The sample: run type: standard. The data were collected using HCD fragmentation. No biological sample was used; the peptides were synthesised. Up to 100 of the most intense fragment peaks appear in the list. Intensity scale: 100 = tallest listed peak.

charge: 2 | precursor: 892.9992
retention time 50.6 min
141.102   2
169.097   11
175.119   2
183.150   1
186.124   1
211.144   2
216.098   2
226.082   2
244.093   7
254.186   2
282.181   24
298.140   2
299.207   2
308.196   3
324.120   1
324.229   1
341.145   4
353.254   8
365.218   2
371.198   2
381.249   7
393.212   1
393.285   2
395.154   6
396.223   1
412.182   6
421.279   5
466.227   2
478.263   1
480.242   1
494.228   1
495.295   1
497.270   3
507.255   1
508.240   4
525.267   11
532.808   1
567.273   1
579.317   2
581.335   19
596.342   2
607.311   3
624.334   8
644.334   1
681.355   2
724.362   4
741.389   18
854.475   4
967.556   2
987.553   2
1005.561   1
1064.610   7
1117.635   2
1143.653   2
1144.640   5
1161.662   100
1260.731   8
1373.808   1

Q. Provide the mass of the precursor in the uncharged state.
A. 1783.984 Da, the result of (m/z minus 1.00728) times 2.

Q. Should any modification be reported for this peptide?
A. None.

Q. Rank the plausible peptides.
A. NEPALVPPILPPTAAER
Confidence: high

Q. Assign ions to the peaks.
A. 1161.66 y11, 282.18 int. PAL, 581.34 y11(2+), 741.39 y7, 525.27 b5, 169.10 int. PA, 624.33 b6, 1260.73 y12, 381.25 int. PALV, 244.09 b2, 1064.61 y10, 412.18 b4, 395.15 b4-NH3, 421.28 int. PPIL, 1144.64 y11-NH3, 508.24 b5-NH3, 724.36 y7-NH3, 854.48 y8, 341.15 b3, 497.27 a5, 308.20 int. PPI, 607.31 b6-NH3, 1143.65 y11-H2O, 596.34 a6, 141.10 int. PA-CO, 298.14 int. EPA, 216.10 a2, 211.14 int. PI, 175.12 y1, 226.08 b2-H2O, 967.56 y9, 324.23 int. PIL, 644.33 y6, 183.15 int. PI-CO, 324.12 b3-NH3, 1373.81 y13, 507.26 b5-H2O, 532.81 y10(2+)

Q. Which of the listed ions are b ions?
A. b2, b3, b4, b5 and b6.

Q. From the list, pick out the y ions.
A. y1, y6, y7, y8, y9, y10, y11, y12 and y13.